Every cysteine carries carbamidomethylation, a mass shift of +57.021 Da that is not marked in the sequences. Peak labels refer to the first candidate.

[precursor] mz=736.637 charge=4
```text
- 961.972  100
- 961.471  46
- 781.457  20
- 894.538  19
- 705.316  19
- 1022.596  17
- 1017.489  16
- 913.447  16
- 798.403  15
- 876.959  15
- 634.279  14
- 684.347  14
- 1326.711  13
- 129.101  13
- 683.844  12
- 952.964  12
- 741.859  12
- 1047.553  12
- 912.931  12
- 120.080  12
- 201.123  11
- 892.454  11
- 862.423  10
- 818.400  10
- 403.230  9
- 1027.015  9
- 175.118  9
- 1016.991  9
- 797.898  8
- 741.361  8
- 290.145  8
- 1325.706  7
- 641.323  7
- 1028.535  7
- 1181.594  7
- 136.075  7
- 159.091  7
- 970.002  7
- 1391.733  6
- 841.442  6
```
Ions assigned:
961.972 y16 2+ isotope
961.471 y16 2+
781.457 b8
894.538 b9
1022.596 b10
1017.489 y17-NH3 2+ isotope
798.403 y13 2+ isotope
684.347 y11 2+ isotope
683.844 y11 2+
952.964 y16-NH3 2+
741.859 y12 2+ isotope
912.931 y15 2+
120.080 immonium F
862.423 y14 2+
403.230 y3
175.118 y1
1016.991 y17-NH3 2+
797.898 y13 2+
741.361 y12 2+
641.323 y16 3+
Interpretation: KPGLLSQGLQPTELDLSVMDRFDVER
Confidence: probable, 90%
Modified residues: none | Calculated mass: 2942.5172 Da | Bonds covered: 10 of 25 | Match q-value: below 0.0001 | Protein's organism: Toxoplasma gondii
Apparently also in the isolation window: GVNWAAFHPSLPLIASAADDR [z=3] - y2 290.145, y6 634.279, y7 705.316, y8 818.400, y10 1028.535, y13 1325.706

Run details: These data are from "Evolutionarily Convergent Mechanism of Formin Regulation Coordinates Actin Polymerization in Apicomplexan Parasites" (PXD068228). The sample is from Toxoplasma gondii ME49. Sample details: strain: ME49; extract: in-gel tryptic digest. Digest: trypsin. The data come from Orbitrap Eclipse.